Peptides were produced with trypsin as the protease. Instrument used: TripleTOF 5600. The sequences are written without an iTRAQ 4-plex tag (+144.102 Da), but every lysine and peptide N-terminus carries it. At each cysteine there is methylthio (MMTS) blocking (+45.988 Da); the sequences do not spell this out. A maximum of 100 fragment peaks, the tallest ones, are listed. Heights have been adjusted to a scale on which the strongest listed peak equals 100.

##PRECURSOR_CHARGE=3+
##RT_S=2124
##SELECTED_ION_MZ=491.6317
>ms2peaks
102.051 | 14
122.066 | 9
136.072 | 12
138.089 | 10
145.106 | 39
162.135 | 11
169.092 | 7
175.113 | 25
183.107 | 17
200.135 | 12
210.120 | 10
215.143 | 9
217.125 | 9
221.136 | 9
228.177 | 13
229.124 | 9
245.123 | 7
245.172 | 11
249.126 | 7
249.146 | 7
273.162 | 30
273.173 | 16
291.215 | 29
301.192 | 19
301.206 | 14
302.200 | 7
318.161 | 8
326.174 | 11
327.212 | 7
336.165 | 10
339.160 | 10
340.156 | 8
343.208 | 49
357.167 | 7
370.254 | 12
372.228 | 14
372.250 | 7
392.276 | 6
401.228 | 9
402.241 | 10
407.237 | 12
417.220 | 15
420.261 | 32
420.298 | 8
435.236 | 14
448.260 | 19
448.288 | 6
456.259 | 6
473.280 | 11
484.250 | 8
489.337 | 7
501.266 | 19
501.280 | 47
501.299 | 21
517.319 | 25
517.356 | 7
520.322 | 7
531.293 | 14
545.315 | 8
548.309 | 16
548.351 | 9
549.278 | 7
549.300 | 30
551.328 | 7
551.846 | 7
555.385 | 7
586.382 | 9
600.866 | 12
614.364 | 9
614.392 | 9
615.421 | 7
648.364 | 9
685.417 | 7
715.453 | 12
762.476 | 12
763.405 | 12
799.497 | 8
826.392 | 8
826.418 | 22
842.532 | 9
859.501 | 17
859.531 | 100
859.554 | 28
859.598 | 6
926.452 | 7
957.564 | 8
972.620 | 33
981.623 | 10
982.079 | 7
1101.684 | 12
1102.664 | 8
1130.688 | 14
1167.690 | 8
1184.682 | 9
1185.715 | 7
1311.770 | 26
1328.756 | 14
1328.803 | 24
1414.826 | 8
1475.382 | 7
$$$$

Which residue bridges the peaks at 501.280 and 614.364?
The interval measures 113.084 and matches leucine or isoleucine (L/I), residue mass 113.084.

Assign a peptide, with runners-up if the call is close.
  QVEIPFKPAR (99%)

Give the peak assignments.
a1 at 245.172; y3 at 343.208; a3 at 473.280; b3-NH3 at 484.250; b3 at 501.280; y8++ at 551.328; y9++ at 600.866; b4 at 614.364; internal PFKPA at 685.417; y5 at 762.476; y6 at 859.531; y7 at 972.620; b7 at 1130.688

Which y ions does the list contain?
y3, y5, y6, y7, y8 and y9.

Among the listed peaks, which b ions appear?
b3, b4 and b7.